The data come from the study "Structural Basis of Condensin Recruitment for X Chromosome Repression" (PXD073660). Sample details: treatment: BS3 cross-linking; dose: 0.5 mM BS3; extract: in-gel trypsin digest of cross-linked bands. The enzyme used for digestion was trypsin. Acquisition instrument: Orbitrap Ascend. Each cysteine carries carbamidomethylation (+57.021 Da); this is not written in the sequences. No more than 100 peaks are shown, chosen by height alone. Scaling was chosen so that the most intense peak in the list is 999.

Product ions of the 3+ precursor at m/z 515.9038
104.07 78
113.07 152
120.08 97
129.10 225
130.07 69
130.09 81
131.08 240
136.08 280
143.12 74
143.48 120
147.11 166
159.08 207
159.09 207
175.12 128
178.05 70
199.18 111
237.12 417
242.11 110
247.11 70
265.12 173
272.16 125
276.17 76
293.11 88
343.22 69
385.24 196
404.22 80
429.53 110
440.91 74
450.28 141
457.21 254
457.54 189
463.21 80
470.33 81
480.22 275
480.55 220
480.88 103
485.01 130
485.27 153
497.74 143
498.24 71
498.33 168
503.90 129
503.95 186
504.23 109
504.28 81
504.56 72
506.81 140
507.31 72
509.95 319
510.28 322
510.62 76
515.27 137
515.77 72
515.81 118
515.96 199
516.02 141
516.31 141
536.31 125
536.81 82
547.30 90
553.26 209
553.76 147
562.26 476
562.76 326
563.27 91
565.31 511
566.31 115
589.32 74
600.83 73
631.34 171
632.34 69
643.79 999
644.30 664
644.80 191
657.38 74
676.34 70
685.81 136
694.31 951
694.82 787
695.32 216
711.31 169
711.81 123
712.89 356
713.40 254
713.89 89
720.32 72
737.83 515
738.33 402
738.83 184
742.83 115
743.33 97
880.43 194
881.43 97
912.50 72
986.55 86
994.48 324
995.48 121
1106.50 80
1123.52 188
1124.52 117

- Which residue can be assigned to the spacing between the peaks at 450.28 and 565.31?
  The interval measures 115.03 and matches asparagine (N) with deamidation, residue mass 115.03.

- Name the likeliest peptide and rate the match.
  ASTYENWEN(deam)RFK, probability 0.99

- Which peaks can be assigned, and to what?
  - y1, 147.11
- y3, 450.28
- y4, 565.31
- y6, 880.43
- y7, 994.48
- y7^2+, 497.74
- y8, 1123.52
- y8^2+, 562.26
- y9^2+, 643.79
- y9^3+, 429.53
- y10^2+, 694.31
- y10^3+, 463.21
- y11^2+, 737.83
- b2, 159.08
- y1-18, 129.10
- y1-17, 130.09
- y4-18, 547.30
- y5-18, 676.34
- y8-17, 1106.50
- y8-18^2+, 553.26
- y10-17^2+, 685.81
- b3-18, 242.11
- a2, 131.08
- int. TY-28, 237.12
- int. TY-18, 247.11
- int. TY, 265.12
- int. YE, 293.11
- imm. F, 120.08
- imm. Y, 136.08
- imm. W, 159.09
- y7^2+ isotope, 498.24
- y8-18^2+ isotope, 553.76
- y8^2+ isotope, 562.76
- y8^2+ 2nd isotope, 563.27
- y4 isotope, 566.31
- y9^2+ isotope, 644.30
- y9^2+ 2nd isotope, 644.80
- y10^2+ isotope, 694.82
- y10^2+ 2nd isotope, 695.32
- y11^2+ isotope, 738.33
- y11^2+ 2nd isotope, 738.83
- y6 isotope, 881.43
- y7 isotope, 995.48
- y8 isotope, 1124.52